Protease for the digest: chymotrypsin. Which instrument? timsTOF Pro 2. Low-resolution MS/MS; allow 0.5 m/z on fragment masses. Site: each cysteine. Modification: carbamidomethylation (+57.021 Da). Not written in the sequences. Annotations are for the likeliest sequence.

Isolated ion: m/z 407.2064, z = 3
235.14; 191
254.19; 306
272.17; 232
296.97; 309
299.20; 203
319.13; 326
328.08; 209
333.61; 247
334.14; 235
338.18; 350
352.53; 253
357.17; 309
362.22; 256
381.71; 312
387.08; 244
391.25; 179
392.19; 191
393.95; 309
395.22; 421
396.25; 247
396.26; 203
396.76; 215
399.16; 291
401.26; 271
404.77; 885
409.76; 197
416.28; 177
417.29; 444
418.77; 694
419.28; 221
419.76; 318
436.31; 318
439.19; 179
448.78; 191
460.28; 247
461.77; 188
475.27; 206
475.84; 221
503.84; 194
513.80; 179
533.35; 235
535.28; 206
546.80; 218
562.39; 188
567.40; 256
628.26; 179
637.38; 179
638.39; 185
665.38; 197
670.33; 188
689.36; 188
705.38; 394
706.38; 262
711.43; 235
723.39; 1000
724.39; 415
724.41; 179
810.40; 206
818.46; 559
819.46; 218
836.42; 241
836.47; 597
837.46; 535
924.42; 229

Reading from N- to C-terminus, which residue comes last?
Phenylalanine (F)

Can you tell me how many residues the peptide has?
It contains 11 residues.

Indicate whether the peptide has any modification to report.
None.

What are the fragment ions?
mz,ion
723.39,b7+
418.77,b8++
836.47,b8+
724.39,b7+ M+1
319.13,b6++
436.31,b4+
254.19,b5++
362.22,b7++
299.20,b3+
235.14,y2-H2O+

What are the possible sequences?
GLKHAESIMSF [95%]

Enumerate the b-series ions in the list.
b3, b4, b5, b6, b7 and b8.

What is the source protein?
Cdc42 effector protein 4 (CDC42EP4, Q9H3Q1), residues 199 to 209.